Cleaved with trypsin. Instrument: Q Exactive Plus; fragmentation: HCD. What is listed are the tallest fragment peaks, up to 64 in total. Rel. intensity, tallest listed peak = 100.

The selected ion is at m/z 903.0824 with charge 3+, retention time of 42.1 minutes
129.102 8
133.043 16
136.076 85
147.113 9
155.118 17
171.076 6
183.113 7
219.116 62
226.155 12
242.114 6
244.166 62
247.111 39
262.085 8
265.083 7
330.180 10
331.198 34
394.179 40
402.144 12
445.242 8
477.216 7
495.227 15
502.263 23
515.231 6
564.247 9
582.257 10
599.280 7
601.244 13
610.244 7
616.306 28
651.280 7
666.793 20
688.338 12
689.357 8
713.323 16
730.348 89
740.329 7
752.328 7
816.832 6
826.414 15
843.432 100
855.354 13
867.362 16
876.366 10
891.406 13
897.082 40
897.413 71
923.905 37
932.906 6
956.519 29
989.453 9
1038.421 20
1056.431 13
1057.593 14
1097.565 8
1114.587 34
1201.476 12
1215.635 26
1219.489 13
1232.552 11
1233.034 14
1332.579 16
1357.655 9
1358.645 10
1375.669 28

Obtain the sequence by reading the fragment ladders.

Given a precursor m/z of 903.0824 and a charge of 3+, the neutral mass equals 2706.225 Da.

With water plus a proton (19.018) as the starting point, the y ladder from the C-terminus reads:
y1 147.113: +128.095 = K
y2 244.166: +97.053 = P
y3 331.198: +87.032 = S
y4 445.242: +114.044 = N
y5 502.263: +57.021 = G
y6 616.306: +114.043 = N
y7 730.348: +114.042 = N
y8 843.432: +113.084 = L/I
y9 956.519: +113.087 = L/I
y11 1114.587: +158.068 = a gap (could be A + S, or G + T, in either order)
y12 1215.635: +101.048 = T
y13 1375.669: +160.034 = C(+57.02)
Final y -> MH+: 1331.56 = unidentified residues

b ions read from the N-terminal end; the starting point is a proton (1.007):
b2 247.111: +246.104 = a gap (could be M(+15.99) + V, in either order)
b3 394.179: +147.068 = F
b4 495.227: +101.048 = T
b5 582.257: +87.030 = S
b7 740.329: +158.072 = a gap (could be A + S, or G + T, in either order)
b8 855.354: +115.025 = D
b 1056.431: +201.077 = a gap (could be N + S, in either order)
b 1219.489: +163.058 = Y
b 1332.579: +113.090 = L/I

So far the sequence reads [gap 246.104]FTS[gap 158.072]D[gap 201.077]YLC[Carbamidomethyl]T[gap 158.068]LLNNGNSPK, with masses in place of the unread parts. L stands for leucine or isoleucine, which have the same mass.

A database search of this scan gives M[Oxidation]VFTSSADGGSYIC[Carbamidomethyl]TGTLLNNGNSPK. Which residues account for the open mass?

The gap of 246.104 is M[Oxidation]V, calculated 246.104.
The gap of 158.072 is SA, calculated 158.069.
The gap of 201.077 is GGS, calculated 201.075.
The gap of 158.068 is GT, calculated 158.069.
Whole peptide: calculated 2706.227 Da, measured 2706.225.

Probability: 99%
Ions assigned: y1-H2O = 129.102, imm C(cam) = 133.043, imm Y = 136.076, y1 = 147.113, b2-CH4SO = 183.113, a2 = 219.116, y2-H2O = 226.155, y2 = 244.166, b2 = 247.111, internal C[Carbamidomethyl]T = 262.085, b3-CH4SO = 330.180, y3 = 331.198, b3 = 394.179, y4 = 445.242, b4-H2O = 477.216, b4 = 495.227, y5 = 502.263, b5-H2O = 564.247, b5 = 582.257, y6-NH3 = 599.280, y6 = 616.306, b6-H2O = 651.280, y13^2+ = 688.338, y7-NH3 = 713.323, y7 = 730.348, b7 = 740.329, y15^2+ = 826.414, y8 = 843.432, b8 = 855.354, p-H2O^3+ = 897.082, p-NH3^3+ = 897.413, y9 = 956.519, b11-H2O = 1038.421, b11 = 1056.431, y11-NH3 = 1097.565, y11 = 1114.587, b12-H2O = 1201.476, y12 = 1215.635, b12 = 1219.489, b13 = 1332.579, y13-H2O = 1357.655, y13-NH3 = 1358.645, y13 = 1375.669